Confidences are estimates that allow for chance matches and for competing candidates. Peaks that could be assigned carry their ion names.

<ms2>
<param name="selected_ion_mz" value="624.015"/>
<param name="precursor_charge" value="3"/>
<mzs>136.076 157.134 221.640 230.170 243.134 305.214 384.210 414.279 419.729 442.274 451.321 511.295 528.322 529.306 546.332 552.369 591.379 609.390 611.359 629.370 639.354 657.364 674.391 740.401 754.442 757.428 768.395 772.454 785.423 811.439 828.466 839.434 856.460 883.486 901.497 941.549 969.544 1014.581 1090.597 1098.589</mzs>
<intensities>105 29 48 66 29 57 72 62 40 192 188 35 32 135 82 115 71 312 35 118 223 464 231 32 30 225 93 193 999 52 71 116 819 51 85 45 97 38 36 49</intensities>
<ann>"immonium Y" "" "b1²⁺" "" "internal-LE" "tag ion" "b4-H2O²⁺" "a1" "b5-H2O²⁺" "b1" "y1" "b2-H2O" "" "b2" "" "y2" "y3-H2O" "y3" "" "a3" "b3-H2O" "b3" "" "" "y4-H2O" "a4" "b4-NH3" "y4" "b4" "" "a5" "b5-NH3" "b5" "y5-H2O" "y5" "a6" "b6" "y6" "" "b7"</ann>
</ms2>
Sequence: (+304.21)-HSQQALEYGTK(+304.21)
Chance of being right: 99%
Cleavages seen: 10 of 10; From protein: Succinate--CoA ligase [ADP/GDP-forming] subunit alpha, mitochondrial (SUCLG1, P53597); Residues: 71-81; Measured neutral mass: 1869.023 Da

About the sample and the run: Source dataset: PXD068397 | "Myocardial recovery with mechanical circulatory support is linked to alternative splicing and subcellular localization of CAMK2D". Sample organism: Homo sapiens. Proteins were digested with trypsin. Instrument for these spectra: Q Exactive HF-X. Processing: isotope clusters collapsed and converted to charge 1; other peaks left as measured.